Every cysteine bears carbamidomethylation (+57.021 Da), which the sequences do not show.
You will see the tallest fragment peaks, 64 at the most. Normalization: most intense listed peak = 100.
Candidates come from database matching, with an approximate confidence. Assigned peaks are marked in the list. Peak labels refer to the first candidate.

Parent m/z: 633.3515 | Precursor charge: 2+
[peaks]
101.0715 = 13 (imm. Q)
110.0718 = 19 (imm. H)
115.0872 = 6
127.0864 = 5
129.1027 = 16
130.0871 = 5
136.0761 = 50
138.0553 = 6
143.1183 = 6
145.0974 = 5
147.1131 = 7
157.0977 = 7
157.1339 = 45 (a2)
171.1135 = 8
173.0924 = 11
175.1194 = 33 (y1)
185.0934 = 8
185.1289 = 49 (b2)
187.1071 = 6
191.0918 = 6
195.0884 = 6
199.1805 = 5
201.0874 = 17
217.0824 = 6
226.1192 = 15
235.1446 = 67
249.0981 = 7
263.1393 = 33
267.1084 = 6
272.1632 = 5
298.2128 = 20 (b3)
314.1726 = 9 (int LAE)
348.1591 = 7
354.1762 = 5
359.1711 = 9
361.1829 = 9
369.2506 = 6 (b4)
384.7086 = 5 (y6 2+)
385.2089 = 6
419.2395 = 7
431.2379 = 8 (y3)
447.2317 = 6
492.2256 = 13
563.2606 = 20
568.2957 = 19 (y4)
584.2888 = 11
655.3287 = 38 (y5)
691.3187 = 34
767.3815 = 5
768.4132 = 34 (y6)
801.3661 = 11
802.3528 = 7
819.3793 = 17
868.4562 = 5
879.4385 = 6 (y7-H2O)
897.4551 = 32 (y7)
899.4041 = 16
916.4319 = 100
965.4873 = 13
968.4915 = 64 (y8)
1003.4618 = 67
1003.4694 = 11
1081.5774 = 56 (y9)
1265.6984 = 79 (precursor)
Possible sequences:
1) AILAELSHQQR, 0.99
PTMs: none; Calculated mass: 1264.6888 Da; Precursor mass error: -0.3 ppm; Share of listed intensity explained: 43%; Protein match: Multiple antibiotic resistance protein MarR (marR2, A0ABY3Z5C0); Taxon: Streptomyces rimosus; Observed mass: 1264.688 Da; Order not fixed by the main ion series: A1-I2

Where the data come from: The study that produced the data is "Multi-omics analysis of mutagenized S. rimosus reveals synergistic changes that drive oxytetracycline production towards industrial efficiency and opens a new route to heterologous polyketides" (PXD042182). Sample source (organism): Streptomyces rimosus subsp. rimosus. Enzyme used for proteolysis: trypsin. Instrument = Q Exactive HF. Multiply charged fragments may be listed at their singly charged m/z, since the data were charge-deconvoluted.